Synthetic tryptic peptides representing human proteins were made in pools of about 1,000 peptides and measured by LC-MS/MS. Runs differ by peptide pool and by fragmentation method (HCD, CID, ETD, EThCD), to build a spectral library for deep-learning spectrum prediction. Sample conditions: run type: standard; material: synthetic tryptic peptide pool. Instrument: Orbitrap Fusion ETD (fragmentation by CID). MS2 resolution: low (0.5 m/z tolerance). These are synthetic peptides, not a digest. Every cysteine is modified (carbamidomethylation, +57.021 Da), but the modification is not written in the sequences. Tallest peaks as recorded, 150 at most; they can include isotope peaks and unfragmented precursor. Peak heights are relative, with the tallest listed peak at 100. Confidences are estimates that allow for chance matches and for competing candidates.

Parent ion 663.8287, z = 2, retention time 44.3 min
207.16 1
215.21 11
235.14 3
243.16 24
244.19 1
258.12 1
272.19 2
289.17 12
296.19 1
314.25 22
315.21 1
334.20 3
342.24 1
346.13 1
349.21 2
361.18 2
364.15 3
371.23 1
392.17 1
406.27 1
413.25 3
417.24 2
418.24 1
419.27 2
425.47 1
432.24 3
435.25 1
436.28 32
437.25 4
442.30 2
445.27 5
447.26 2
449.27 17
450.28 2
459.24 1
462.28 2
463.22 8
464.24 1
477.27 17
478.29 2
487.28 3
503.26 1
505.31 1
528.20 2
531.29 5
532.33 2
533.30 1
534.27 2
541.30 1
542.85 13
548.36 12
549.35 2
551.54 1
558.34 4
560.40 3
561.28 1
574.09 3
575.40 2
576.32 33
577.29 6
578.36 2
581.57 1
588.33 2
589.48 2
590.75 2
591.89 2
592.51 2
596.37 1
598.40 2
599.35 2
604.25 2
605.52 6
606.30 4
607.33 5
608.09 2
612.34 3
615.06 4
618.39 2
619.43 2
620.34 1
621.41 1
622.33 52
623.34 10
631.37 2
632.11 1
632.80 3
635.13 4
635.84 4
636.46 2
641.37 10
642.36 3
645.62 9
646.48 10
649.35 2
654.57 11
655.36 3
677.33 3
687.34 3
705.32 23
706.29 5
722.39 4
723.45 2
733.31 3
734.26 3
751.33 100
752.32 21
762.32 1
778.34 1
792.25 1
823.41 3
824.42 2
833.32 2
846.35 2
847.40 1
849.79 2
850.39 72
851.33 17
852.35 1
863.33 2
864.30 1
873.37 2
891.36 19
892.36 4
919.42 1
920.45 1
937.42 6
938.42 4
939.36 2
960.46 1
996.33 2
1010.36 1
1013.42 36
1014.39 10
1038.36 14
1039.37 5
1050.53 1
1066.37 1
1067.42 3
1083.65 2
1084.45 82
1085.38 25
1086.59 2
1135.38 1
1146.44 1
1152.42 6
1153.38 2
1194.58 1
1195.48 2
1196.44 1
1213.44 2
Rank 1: LEAYVEWFNR
Estimated confidence: 99%
PTMs: none; Precursor mass error: +1.8 ppm; Intensity explained: 72%; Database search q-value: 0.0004; Cleavage: one end was not made by the enzyme; Stretches of unproven order: N9-R10
Labelled peaks:
751.33,y5
1084.45,y8
850.39,y6
622.33,y4
1013.42,y7
576.32,b5
436.28,y3
1085.38,y8 isotope
243.16,b2
705.32,b6
314.25,b3
752.32,y5 isotope
891.36,b7
449.27,a4
477.27,b4
851.33,y6 isotope
1038.36,b8
542.85,y8^2
289.17,y2
215.21,a2
654.57,precursor-H2O^2
1014.39,y7 isotope
623.34,y4 isotope
577.29,b5 isotope
607.33,y9^2
1039.37,b8 isotope
706.29,b6 isotope
892.36,b7 isotope
558.34,b5-H2O
437.25,y3 isotope
677.33,a6
687.34,b6-H2O
733.31,y5-H2O
272.19,y2-NH3
478.29,b4 isotope